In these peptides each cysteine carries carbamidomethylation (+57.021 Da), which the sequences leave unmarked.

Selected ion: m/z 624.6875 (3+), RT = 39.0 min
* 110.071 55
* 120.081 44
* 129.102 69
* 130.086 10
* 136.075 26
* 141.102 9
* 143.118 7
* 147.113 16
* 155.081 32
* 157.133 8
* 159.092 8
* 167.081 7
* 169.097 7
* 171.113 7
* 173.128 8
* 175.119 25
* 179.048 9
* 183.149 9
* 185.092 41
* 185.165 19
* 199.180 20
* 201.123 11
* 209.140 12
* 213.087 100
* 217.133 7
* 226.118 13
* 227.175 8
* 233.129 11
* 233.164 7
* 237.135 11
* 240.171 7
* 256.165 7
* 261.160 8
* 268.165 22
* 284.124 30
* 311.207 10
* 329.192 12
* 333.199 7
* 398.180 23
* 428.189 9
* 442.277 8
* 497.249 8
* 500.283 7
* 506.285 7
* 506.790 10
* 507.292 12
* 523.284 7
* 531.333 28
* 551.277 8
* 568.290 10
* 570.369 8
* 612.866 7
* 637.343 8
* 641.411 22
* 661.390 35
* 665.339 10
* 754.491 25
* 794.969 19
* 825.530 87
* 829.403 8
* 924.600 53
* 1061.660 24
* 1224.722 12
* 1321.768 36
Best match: PDAPGLPYHVALAKLGPR (firm)
Mods: none
Chemical formula: C87H138N24O22
Monoisotopic mass: 1871.0418 Da
Precursor neutral mass: 1871.041 Da
Residues the ladder does not order: P1-D2, P4-L6, G16-P17
Assignments:
* 110.071 55 = Imm-H
* 120.081 44 = unknown
* 129.102 69 = unknown
* 130.086 10 = unknown
* 136.075 26 = Imm-Y
* 141.102 9 = int(AP-CO)
* 143.118 7 = int(GL-CO)
* 147.113 16 = unknown
* 155.081 32 = int(PG)
* 157.133 8 = unknown
* 159.092 8 = unknown
* 167.081 7 = unknown
* 169.097 7 = int(AP)
* 171.113 7 = int(GL)
* 173.128 8 = unknown
* 175.119 25 = y1+
* 179.048 9 = unknown
* 183.149 9 = unknown
* 185.092 41 = a2+
* 185.165 19 = unknown
* 199.180 20 = unknown
* 201.123 11 = unknown
* 209.140 12 = int(HV-CO)
* 213.087 100 = b2+
* 217.133 7 = unknown
* 226.118 13 = int(APG)
* 227.175 8 = unknown
* 233.129 11 = unknown
* 233.164 7 = unknown
* 237.135 11 = int(HV)
* 240.171 7 = unknown
* 256.165 7 = int(ALA)
* 261.160 8 = unknown
* 268.165 22 = int(PGL)
* 284.124 30 = b3+
* 311.207 10 = unknown
* 329.192 12 = y3+
* 333.199 7 = unknown
* 398.180 23 = int(PYH)
* 428.189 9 = unknown
* 442.277 8 = y4+
* 497.249 8 = int(PYHV)
* 500.283 7 = unknown
* 506.285 7 = unknown
* 506.790 10 = unknown
* 507.292 12 = unknown
* 523.284 7 = a6+
* 531.333 28 = y10++
* 551.277 8 = b6+
* 568.290 10 = int(PYHVA)
* 570.369 8 = y5+
* 612.866 7 = y11++
* 637.343 8 = unknown
* 641.411 22 = y6+
* 661.390 35 = y12++
* 665.339 10 = int(PGLPYH)
* 754.491 25 = y7+
* 794.969 19 = y15++
* 825.530 87 = y8+
* 829.403 8 = unknown
* 924.600 53 = y9+
* 1061.660 24 = y10+
* 1224.722 12 = y11+
* 1321.768 36 = y12+

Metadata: Recorded for this sample: run type: standard. Ions fragmented via HCD. These are synthetic peptides, not a digest.